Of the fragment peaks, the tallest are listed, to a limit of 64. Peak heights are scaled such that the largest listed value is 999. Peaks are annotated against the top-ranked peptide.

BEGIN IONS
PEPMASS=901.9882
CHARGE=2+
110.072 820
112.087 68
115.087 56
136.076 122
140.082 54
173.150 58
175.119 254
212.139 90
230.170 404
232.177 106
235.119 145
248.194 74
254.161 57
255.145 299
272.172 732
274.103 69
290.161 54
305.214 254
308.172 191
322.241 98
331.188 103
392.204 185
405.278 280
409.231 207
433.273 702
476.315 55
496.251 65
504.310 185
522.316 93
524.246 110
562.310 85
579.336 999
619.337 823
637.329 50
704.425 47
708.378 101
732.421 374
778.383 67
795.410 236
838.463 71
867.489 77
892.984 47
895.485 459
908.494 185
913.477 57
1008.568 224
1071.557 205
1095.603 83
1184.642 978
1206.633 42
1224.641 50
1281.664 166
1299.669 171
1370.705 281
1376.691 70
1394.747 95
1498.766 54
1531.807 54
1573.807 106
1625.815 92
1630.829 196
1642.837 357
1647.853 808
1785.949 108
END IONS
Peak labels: 175.119 [y1 +R]; 272.172 [y2 +P]; 409.231 [y3 +H]; 522.316 [y4 +L]; 579.336 [y5 +G]; 708.378 [y6 +E]; 795.410 [y7 +S]; 908.494 [y8 +I]; 1071.557 [y9 +Y]; 1184.642 [y10 +L]; 1299.669 [y11 +D]; 1370.705 [y12 +A]; 433.273 [b1 +[+304.2071]-Q]; 504.310 [b2 +A]; 619.337 [b3 +D]; 732.421 [b4 +L]; 895.485 [b5 +Y]; 1008.568 [b6 +I]; 1095.603 [b7 +S]; 1224.641 [b8 +E]; 1281.664 [b9 +G]; 1394.747 [b10 +L]; 1531.807 [b11 +H]; 254.161 [y2-H2O]; 255.145 [y2-NH3]; 392.204 [y3-NH3]; 562.310 [y5-NH3]; 778.383 [y7-NH3]; 1206.633 [b8-H2O]; 405.278 [a1]; 476.315 [a2]; 704.425 [a4]; 867.489 [a5]; 892.984 [p-H2O++]; 235.119 [int. HP]; 274.103 [int. SEG]; 308.172 [int. GLH]; 110.072 [imm(H)]; 112.087 [imm(R-NH3)]; 136.076 [imm(Y)]; 305.214 [cleaved tag]
Match: [+304.2071]-QADLYISEGLHPR, probability 0.99
Precursor mass error: -1.6 ppm; Matched intensity: 77%; Measured neutral mass: 1801.962 Da

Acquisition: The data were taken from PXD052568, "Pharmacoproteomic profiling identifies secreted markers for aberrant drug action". Taxonomy: Homo sapiens. Experimental condition: strain: HepaRG. The proteins underwent trypsin digestion.